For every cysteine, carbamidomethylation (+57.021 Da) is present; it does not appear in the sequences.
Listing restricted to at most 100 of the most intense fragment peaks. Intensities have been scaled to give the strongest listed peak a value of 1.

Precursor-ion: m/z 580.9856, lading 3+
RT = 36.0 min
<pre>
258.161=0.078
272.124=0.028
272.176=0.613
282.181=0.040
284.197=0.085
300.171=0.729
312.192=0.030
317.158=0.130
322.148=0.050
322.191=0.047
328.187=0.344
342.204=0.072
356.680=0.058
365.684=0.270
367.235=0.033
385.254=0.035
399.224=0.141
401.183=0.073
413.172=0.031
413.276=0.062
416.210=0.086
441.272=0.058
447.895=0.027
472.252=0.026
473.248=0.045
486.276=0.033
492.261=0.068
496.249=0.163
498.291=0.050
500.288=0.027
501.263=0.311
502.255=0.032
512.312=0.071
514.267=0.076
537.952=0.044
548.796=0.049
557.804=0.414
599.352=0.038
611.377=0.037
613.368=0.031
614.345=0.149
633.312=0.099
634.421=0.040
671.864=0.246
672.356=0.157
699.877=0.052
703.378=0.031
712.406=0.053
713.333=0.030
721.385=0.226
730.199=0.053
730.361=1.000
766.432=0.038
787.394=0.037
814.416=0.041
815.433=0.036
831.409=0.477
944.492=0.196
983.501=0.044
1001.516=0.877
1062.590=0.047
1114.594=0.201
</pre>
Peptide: LWVDLLGLTPHGTYR
Est. probability: 99%
Alternatives: none found
Modifications: none | Theoretical neutral mass: 1739.9359 Da | Error: -0.5 ppm | Share of listed intensity explained: 83% | Cleavages seen: 10 of 14 | Protein: VOC domain-containing protein (MXAN_3575, Q1D6F8) | Species: Myxococcus xanthus | Observed mass: 1739.935 Da | Residues the ladder does not order: L1-W2, G12-R15
Marked peaks: 496.249 y4, 633.312 y5, 317.158 y5^2, 730.361 y6, 365.684 y6^2, 831.409 y7, 416.210 y7^2, 944.492 y8, 1001.516 y9, 501.263 y9^2, 1114.594 y10, 557.804 y10^2, 614.345 y11^2, 671.864 y12^2, 721.385 y13^2, 300.171 b2, 514.267 b4, 713.333 y6-17, 356.680 y6-18^2, 983.501 y9-18, 492.261 y9-18^2, 548.796 y10-18^2, 272.176 a2, 284.197 internal LLG, 312.192 internal LTP, 328.187 internal VDL, 342.204 internal DLL, 399.224 internal DLLG, 401.183 internal WVD, 441.272 internal VDLL

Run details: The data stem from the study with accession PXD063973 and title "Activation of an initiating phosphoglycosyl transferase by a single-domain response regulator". Species of origin: Myxococcus xanthus DK 1622. Sample conditions: strain: DK1622 background; material: cells. Digested with trypsin. The peptide ions were fragmented by HCD; the mass spectrometer was Orbitrap Exploris 480.